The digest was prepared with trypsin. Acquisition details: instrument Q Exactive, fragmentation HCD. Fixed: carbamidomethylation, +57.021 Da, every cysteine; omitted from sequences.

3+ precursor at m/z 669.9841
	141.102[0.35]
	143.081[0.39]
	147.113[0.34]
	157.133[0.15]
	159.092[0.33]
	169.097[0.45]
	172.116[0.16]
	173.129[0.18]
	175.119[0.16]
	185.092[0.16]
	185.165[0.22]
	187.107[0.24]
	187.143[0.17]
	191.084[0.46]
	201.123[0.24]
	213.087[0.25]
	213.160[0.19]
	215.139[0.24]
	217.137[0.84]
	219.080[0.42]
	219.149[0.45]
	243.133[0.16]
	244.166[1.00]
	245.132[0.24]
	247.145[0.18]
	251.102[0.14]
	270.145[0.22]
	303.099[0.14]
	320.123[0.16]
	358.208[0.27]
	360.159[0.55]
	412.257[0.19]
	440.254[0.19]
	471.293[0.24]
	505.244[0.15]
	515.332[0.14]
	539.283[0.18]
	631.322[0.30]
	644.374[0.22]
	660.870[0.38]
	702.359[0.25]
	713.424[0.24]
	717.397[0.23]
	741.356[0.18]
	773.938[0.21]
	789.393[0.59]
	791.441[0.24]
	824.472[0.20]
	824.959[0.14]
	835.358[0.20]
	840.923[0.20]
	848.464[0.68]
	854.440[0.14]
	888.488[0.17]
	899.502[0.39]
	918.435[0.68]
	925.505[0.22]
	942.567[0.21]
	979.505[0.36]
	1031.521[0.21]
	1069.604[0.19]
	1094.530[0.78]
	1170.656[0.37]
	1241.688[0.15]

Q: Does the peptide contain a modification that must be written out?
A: Negative.

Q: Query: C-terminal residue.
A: K, lysine.

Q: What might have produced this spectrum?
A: SMASETIDAAIESACLNPK
Reliability: 99%
Runners-up: none in contention

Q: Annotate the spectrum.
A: 147.11 [y1], 191.08 [a2], 219.08 [b2], 244.17 [y2], 358.21 [y3], 471.29 [y4], 631.32 [y5], 702.36 [y6], 789.39 [y7], 835.36 [b8], 918.44 [y8], 1031.52 [y9]

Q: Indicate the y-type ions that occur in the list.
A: y1, y2, y3, y4, y5, y6, y7, y8 and y9.

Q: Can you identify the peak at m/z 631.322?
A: Assignment for m/z 631.322: y5, i.e. the last 5 residues (CLNPK), charge 1+.